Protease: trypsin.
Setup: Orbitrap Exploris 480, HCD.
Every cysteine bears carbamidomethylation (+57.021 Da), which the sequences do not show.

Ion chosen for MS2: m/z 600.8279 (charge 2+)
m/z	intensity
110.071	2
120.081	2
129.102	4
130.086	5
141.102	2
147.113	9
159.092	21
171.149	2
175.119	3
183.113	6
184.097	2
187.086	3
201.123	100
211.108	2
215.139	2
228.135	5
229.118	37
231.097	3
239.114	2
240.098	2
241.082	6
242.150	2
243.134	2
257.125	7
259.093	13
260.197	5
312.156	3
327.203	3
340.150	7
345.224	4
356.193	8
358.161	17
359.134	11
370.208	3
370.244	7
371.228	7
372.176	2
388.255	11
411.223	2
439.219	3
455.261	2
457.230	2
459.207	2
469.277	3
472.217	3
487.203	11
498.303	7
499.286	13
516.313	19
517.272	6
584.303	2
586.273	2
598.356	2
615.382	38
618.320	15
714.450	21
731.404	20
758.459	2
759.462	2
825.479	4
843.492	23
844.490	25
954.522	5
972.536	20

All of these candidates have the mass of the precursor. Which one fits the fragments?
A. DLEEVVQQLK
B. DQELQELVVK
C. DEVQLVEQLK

DLEEVVQQLK, choice A. The counts of b and y ions that match are 12 for A, 1 for B and 3 for C.

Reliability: 99%
Explained peaks: 129.102 y1-H2O, 130.086 y1-NH3, 147.113 y1, 201.123 a2, 211.108 b2-H2O, 215.139 int(LE-CO), 228.135 int(VQ), 229.118 b2, 231.097 int(EE-CO), 241.082 int(EE-H2O), 242.150 int(QL), 243.134 int(LE), 257.125 int(QQ), 259.093 int(EE), 260.197 y2, 327.203 int(VVQ), 340.150 b3-H2O, 356.193 int(VQQ), 358.161 b3, 370.208 int(QQL), 370.244 y3-H2O, 371.228 y3-NH3, 372.176 int(LEE), 388.255 y3, 455.261 int(VVQQ), 457.230 int(EEVV), 459.207 a4, 469.277 int(VQQL), 487.203 b4, 498.303 y4-H2O, 499.286 y4-NH3, 516.313 y4, 586.273 b5, 598.356 y5-NH3, 615.382 y5, 714.450 y6, 825.479 y7-H2O, 843.492 y7, 954.522 y8-H2O, 972.536 y8
Likely interfering peptide: DGWLLTGDVAR/2 at m/z 601.81, with 175.119 y1, 345.224 y3, 359.134 b3, 472.217 b4, 517.272 y5, 618.320 y6, 731.404 y7, 844.490 y8